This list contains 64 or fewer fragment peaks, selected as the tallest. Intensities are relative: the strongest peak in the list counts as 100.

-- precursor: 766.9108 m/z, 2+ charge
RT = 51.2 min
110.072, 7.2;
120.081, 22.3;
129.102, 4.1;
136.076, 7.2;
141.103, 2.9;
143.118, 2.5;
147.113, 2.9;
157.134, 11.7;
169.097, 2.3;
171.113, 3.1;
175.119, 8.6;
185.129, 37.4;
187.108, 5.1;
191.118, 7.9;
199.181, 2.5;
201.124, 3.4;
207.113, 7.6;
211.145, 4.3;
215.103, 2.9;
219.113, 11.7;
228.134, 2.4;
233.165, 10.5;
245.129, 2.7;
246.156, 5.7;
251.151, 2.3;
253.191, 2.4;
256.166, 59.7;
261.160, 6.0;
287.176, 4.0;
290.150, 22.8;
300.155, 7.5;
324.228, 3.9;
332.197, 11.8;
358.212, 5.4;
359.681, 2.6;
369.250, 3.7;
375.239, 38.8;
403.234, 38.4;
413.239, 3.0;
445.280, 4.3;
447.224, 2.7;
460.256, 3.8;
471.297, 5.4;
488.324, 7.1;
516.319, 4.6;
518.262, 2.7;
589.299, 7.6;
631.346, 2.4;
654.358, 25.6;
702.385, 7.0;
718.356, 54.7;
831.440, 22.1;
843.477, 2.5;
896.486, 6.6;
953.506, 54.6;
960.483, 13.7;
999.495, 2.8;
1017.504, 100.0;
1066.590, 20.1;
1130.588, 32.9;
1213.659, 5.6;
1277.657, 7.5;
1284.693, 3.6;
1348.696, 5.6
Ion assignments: 175.119 -> y1 | 246.156 -> y2 | 718.356 -> y6 | 831.440 -> y7 | 960.483 -> y8 | 1017.504 -> y9 | 1130.588 -> y10 | 1277.657 -> y11 | 1348.696 -> y12 | 185.129 -> b2 | 256.166 -> b3 | 403.234 -> b4 | 516.319 -> b5 | 702.385 -> b7 | 654.358 -> y6-CH4SO | 896.486 -> y8-CH4SO | 953.506 -> y9-CH4SO | 999.495 -> y9-H2O | 1066.590 -> y10-CH4SO | 1213.659 -> y11-CH4SO | 1284.693 -> y12-CH4SO | 157.134 -> a2 | 375.239 -> a4 | 488.324 -> a5 | 143.118 -> int IG-CO | 171.113 -> int IG | 191.118 -> int AF-CO | 211.145 -> int LP | 219.113 -> int AF | 233.165 -> int FI-CO | 261.160 -> int FI | 290.150 -> int AAF | 300.155 -> int IGE | 332.197 -> int AFI | 413.239 -> int IGEL | 447.224 -> int FIGE | 120.081 -> immonium F
Matches: {"IAAFIGELPVM[Oxidation]EAR": "99%"}
Cleavages seen: 9 of 13 | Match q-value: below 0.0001

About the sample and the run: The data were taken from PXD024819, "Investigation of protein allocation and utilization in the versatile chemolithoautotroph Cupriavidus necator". Organism: Cupriavidus necator H16. Sample conditions: strain: H16 (DSM 428); genome: GCA_000009285.2; material: whole cells; setting: chemostat steady state; medium: minimal medium, ammonium limitation (fructose carbon source); dilution rate: 0.20 per hour. Proteolysis: trypsin. The peptide ions were fragmented by HCD; the mass spectrometer was Q Exactive HF.